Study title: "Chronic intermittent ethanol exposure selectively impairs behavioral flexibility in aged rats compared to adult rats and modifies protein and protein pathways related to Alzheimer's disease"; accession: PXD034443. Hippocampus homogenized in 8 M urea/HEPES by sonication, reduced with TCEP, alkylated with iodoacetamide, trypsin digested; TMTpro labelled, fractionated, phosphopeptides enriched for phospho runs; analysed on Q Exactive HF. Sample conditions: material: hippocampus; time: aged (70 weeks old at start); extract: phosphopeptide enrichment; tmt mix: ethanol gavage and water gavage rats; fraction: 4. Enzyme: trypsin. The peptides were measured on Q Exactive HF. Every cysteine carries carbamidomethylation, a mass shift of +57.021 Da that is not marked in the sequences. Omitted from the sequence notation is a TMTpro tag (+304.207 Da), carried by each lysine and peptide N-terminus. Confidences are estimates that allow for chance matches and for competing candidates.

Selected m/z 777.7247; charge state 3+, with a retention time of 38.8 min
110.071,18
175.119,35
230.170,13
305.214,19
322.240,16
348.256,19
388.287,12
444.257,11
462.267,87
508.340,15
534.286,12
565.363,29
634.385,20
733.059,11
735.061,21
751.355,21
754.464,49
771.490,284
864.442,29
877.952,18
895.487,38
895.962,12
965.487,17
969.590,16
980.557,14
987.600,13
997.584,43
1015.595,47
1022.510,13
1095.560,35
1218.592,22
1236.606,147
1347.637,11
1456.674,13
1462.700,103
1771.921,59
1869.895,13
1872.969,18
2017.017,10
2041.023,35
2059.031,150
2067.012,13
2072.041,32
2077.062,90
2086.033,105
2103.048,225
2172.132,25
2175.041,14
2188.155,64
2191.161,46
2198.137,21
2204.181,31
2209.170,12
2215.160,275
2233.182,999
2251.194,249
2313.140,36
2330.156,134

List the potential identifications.
RRAT[Phospho]PEPSSTLSSDTVSR
ID confidence: firm, 99%

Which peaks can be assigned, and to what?
m/z 175.119: y(1)
m/z 462.267: y(4)
m/z 751.355: y(7)
m/z 864.442: y(8)
m/z 965.487: y(9)
m/z 1236.606: y(12)
m/z 1462.700: y(14)
m/z 1095.560: b(6)
m/z 1869.895: b(14)
m/z 444.257: y(4)-H2O
m/z 1218.592: y(12)-H2O
m/z 1347.637: y(13)-H2O
m/z 771.490: b(4)-H3PO4
m/z 997.584: b(6)-H3PO4
m/z 1771.921: b(14)-H3PO4
m/z 1872.969: b(15)-H3PO4
m/z 305.214: tag ion

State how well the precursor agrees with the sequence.
The error is -1.3 ppm, given a calculated m/z of 777.7257.

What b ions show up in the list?
b6 and b14.